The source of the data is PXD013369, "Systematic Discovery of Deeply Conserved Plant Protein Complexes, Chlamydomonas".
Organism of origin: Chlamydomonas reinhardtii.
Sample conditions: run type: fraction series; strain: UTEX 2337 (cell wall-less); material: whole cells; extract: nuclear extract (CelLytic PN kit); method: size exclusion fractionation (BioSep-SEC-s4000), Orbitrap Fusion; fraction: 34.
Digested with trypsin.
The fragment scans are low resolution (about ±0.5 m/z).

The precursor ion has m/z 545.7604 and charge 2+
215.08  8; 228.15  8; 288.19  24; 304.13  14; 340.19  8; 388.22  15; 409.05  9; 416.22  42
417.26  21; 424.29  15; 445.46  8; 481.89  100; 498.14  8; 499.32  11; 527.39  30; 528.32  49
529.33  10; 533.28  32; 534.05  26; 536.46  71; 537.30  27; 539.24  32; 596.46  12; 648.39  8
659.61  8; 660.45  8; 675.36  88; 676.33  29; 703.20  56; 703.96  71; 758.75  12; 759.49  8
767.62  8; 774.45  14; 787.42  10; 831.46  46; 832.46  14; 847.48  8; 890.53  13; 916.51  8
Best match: GAMGVEELER
Assignment confidence: 0.99
Modifications: none | Precursor error: -5.7 ppm | Intensity explained: 51% | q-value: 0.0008
Marked peaks:
- y2, 304.13
- y3, 417.26
- y5, 675.36
- y6, 774.45
- y7, 831.46
- y8^2, 481.89
- b5, 416.22
- b8, 787.42
- b9, 916.51
- y4-H2O, 528.32
- precursor-H2O^2, 536.46
- y5 iso1, 676.33
- y7 iso1, 832.46